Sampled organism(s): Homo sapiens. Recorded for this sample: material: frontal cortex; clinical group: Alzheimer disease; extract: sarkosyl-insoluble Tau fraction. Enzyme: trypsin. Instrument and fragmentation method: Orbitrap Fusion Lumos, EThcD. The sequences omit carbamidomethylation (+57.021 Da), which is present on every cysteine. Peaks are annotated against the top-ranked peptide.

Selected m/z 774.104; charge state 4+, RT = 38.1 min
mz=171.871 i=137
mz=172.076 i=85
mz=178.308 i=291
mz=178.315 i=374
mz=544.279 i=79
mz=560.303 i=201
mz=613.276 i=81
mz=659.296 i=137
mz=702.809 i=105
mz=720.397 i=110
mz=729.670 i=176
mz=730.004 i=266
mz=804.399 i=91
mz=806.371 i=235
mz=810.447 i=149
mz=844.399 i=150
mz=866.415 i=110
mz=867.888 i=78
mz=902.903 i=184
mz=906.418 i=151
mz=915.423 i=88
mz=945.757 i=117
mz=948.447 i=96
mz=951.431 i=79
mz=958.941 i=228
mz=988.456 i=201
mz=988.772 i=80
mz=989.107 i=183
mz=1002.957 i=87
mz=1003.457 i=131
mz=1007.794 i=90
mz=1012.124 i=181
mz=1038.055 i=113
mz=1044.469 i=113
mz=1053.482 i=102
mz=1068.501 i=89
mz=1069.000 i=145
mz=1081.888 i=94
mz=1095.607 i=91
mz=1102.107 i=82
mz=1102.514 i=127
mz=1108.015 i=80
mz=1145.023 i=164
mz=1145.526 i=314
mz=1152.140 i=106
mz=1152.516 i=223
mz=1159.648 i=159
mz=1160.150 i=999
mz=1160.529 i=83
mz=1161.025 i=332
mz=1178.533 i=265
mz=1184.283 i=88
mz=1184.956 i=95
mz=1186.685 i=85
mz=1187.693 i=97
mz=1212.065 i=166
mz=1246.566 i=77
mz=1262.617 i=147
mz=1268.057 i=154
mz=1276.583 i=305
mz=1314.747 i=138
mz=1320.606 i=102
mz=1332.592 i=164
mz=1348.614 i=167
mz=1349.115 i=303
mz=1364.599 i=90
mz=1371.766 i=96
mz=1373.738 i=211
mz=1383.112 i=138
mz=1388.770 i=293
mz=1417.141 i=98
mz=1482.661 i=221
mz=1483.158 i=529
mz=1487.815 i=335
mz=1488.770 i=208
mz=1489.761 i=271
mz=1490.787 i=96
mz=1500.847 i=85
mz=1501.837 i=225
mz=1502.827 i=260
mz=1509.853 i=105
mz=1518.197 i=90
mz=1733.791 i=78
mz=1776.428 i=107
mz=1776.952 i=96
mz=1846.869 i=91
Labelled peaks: c5 (560.303), z21^3 (730.004), c7 (806.371), y8 (844.399), c16^2 (866.415), y17^2 (902.903), z27^3 (945.757), z18^2 (958.941), c28^3 (988.772), c28^3 iso1 (989.107), c20^2 (1068.501), c20^2 iso1 (1069.000), y21^2 (1102.514), z22^2 (1145.023), z22^2 iso1 (1145.526), c11 (1178.533), c23^2 (1212.065), c24^2 (1276.583), c26^2 (1348.614), c26^2 iso1 (1349.115), z13+H (1364.599), c27^2 (1417.141), c28^2 (1482.661), c28^2 iso1 (1483.158)
Assignment: LEATQDMTPSSKAPQEADAFMGVESGHMK [almost certain, 98%]
PTMs: none; Elemental formula: C129H205N35O47S3; Explained intensity: 33%; Bond coverage: 14 of 28; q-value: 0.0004